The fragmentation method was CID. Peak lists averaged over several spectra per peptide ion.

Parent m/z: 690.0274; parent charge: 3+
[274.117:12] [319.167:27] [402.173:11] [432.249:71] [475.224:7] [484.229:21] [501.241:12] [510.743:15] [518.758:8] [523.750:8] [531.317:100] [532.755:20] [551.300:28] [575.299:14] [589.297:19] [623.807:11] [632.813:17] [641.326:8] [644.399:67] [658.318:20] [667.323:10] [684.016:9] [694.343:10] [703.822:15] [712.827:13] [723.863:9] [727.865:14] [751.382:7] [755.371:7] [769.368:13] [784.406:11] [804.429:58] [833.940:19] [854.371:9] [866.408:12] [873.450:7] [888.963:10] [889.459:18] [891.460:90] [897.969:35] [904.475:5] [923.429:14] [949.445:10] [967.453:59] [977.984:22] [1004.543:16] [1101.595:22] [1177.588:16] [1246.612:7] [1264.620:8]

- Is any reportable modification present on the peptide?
  Yes: carbamidomethylation on C2 and carbamidomethylation on C12.

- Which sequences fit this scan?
  1. LC(+57.02)QVIHDTPLSC(+57.02)LVIGSR (0.99)

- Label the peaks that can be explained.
  274.117: b2
319.167: y3
402.173: b3
432.249: y4
475.224: b8-H2O(2+)
484.229: b8(2+)
501.241: b4
523.750: b9-H2O(2+)
531.317: y5
532.755: b9(2+)
551.300: y10(2+)
589.297: b10(2+)
623.807: b11-H2O(2+)
632.813: b11(2+)
644.399: y6
684.016: parent-H2O(3+)
703.822: b12-H2O(2+)
712.827: b12(2+)
727.865: y13(2+)
751.382: b6
769.368: b13(2+)
784.406: y14(2+)
804.429: y7
833.940: y15(2+)
866.408: b7
873.450: y8-H2O
888.963: y16-H2O(2+)
889.459: y16-NH3(2+)
891.460: y8
897.969: y16(2+)
949.445: b8-H2O
967.453: b8
977.984: y17(2+)
1004.543: y9
1101.595: y10
1177.588: b10
1246.612: b11-H2O
1264.620: b11

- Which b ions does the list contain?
  b2, b3, b4, b6, b7, b8, b9, b10, b11, b12 and b13.